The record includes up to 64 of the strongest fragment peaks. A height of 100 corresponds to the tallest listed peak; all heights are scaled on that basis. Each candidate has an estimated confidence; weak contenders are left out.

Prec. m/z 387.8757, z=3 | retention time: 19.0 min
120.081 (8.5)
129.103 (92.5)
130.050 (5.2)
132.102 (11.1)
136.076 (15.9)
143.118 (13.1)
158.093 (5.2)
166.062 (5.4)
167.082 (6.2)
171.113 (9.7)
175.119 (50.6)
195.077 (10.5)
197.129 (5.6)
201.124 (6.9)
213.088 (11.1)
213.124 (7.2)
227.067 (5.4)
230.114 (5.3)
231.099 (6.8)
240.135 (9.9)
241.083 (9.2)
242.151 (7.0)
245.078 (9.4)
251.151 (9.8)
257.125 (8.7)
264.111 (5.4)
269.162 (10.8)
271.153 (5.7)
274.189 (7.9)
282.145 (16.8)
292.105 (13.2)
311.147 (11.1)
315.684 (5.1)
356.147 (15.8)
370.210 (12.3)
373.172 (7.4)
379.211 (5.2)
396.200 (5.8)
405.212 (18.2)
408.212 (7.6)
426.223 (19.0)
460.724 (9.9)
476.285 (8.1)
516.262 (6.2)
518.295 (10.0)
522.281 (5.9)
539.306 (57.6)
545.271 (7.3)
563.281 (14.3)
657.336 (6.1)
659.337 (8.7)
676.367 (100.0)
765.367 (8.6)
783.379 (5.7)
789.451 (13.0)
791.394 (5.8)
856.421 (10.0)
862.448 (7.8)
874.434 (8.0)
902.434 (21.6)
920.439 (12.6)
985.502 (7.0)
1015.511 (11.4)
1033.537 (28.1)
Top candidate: KEDIHNRHL
Confidence: secure
Calculated mass: 1160.6051 Da
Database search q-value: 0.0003
Organism: Homo sapiens
Precursor neutral mass: 1160.605 Da
Interpreted peaks:
120.081 (8.5) <?>
129.103 (92.5) <?>
130.050 (5.2) <?>
132.102 (11.1) <y1>
136.076 (15.9) <?>
143.118 (13.1) <?>
158.093 (5.2) <?>
166.062 (5.4) <?>
167.082 (6.2) <?>
171.113 (9.7) <?>
175.119 (50.6) <?>
195.077 (10.5) <?>
197.129 (5.6) <?>
201.124 (6.9) <?>
213.088 (11.1) <?>
213.124 (7.2) <?>
227.067 (5.4) <?>
230.114 (5.3) <?>
231.099 (6.8) <?>
240.135 (9.9) <b2-H2O>
241.083 (9.2) <?>
242.151 (7.0) <?>
245.078 (9.4) <?>
251.151 (9.8) <y2-H2O>
257.125 (8.7) <?>
264.111 (5.4) <?>
269.162 (10.8) <y2>
271.153 (5.7) <?>
274.189 (7.9) <?>
282.145 (16.8) <?>
292.105 (13.2) <?>
311.147 (11.1) <?>
315.684 (5.1) <?>
356.147 (15.8) <b3-NH3>
370.210 (12.3) <?>
373.172 (7.4) <b3>
379.211 (5.2) <?>
396.200 (5.8) <?>
405.212 (18.2) <?>
408.212 (7.6) <int HNR>
426.223 (19.0) <?>
460.724 (9.9) <?>
476.285 (8.1) <?>
516.262 (6.2) <?>
518.295 (10.0) <?>
522.281 (5.9) <y4-NH3>
539.306 (57.6) <y4>
545.271 (7.3) <int HNRH>
563.281 (14.3) <?>
657.336 (6.1) <?>
659.337 (8.7) <y5-NH3>
676.367 (100.0) <y5>
765.367 (8.6) <?>
783.379 (5.7) <?>
789.451 (13.0) <y6>
791.394 (5.8) <?>
856.421 (10.0) <?>
862.448 (7.8) <?>
874.434 (8.0) <?>
902.434 (21.6) <?>
920.439 (12.6) <?>
985.502 (7.0) <?>
1015.511 (11.4) <y8-H2O>
1033.537 (28.1) <?>

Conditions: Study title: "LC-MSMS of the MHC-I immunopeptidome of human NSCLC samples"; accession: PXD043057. Species of origin: Homo sapiens. The spectra come from peptides that were not subjected to protease digestion. Recorded on orbitrap.